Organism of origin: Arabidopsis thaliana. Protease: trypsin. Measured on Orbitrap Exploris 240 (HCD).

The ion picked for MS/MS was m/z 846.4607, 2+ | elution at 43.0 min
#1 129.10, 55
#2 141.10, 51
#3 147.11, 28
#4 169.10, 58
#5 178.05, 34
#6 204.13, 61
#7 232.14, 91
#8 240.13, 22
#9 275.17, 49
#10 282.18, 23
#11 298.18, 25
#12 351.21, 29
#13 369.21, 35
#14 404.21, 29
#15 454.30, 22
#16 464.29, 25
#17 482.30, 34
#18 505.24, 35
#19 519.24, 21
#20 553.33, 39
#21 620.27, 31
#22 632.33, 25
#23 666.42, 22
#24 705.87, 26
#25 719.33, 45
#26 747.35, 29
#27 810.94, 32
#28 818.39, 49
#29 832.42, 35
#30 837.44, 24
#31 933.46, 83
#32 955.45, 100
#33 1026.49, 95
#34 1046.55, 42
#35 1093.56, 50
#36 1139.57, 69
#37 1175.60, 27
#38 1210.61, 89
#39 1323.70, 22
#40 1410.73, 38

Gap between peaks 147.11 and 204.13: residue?
A difference of 57.02 is observed; it matches glycine (G), residue mass 57.02.

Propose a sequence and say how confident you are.
APLSLALAHADIDEAGK [firm]

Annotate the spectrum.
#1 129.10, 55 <y1-H2O>
#2 141.10, 51 <a2>
#3 147.11, 28 <y1>
#4 169.10, 58 <b2>
#5 178.05, 34 <?>
#6 204.13, 61 <y2>
#7 232.14, 91 <?>
#8 240.13, 22 <?>
#9 275.17, 49 <y3>
#10 282.18, 23 <b3>
#11 298.18, 25 <internal-PLS>
#12 351.21, 29 <b4-H2O>
#13 369.21, 35 <b4>
#14 404.21, 29 <y4>
#15 454.30, 22 <a5>
#16 464.29, 25 <b5-H2O>
#17 482.30, 34 <b5>
#18 505.24, 35 <y10-NH3^2>
#19 519.24, 21 <y5>
#20 553.33, 39 <b6>
#21 620.27, 31 <?>
#22 632.33, 25 <y6>
#23 666.42, 22 <b7>
#24 705.87, 26 <y14^2>
#25 719.33, 45 <?>
#26 747.35, 29 <y7>
#27 810.94, 32 <y16^2>
#28 818.39, 49 <y8>
#29 832.42, 35 <?>
#30 837.44, 24 <?>
#31 933.46, 83 <?>
#32 955.45, 100 <y9>
#33 1026.49, 95 <y10>
#34 1046.55, 42 <?>
#35 1093.56, 50 <?>
#36 1139.57, 69 <y11>
#37 1175.60, 27 <?>
#38 1210.61, 89 <y12>
#39 1323.70, 22 <y13>
#40 1410.73, 38 <y14>